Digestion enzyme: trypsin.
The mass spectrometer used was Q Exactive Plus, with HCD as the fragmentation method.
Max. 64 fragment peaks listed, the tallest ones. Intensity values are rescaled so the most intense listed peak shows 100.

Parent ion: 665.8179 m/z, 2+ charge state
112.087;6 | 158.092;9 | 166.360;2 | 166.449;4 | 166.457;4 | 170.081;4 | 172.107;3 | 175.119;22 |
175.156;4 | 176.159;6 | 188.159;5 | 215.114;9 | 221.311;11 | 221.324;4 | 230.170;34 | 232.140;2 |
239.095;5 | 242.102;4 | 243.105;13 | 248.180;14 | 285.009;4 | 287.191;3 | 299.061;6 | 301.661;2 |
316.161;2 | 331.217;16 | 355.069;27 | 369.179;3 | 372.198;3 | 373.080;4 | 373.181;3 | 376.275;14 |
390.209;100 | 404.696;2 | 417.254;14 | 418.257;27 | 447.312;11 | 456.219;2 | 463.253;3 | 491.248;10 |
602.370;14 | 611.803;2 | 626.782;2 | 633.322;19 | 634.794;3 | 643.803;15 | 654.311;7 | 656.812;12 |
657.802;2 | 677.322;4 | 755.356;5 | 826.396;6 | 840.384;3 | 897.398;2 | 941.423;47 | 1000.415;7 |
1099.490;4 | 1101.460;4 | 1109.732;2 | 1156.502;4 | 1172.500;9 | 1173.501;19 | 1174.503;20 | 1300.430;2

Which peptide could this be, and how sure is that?
(+229.16)-TC(+57.02)YTADGTGR
Chance of being right: 0.99

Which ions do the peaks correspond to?
* 175.119 = y1 +R
* 232.140 = y2 +G
* 390.209 = y4 +GT
* 677.322 = y7 +TAD
* 840.384 = y8 +Y
* 1000.415 = y9 +C(+57.02)
* 331.217 = b1 +(+229.16)-T
* 491.248 = b2 +C(+57.02)
* 654.311 = b3 +Y
* 755.356 = b4 +T
* 826.396 = b5 +A
* 941.423 = b6 +D
* 1099.490 = b8 +GT
* 158.092 = y1-17
* 215.114 = y2-17
* 316.161 = y3-17
* 372.198 = y4-18
* 373.181 = y4-17
* 463.253 = a2
* 656.812 = precursor-18^2+
* 112.087 = imm R-17
* 230.170 = tag ion

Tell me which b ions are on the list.
b1, b2, b3, b4, b5, b6 and b8.

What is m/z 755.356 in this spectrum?
m/z: 755.356 | Ion: b4 | Description: the first 4 residues (TCYT), charge 1+

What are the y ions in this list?
y1, y2, y4, y7, y8 and y9.

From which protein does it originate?
succinate dehydrogenase (E8L03_11955, A0ABX6NIT3), residues 149 to 158 (not unique: other genes encoding it, 2).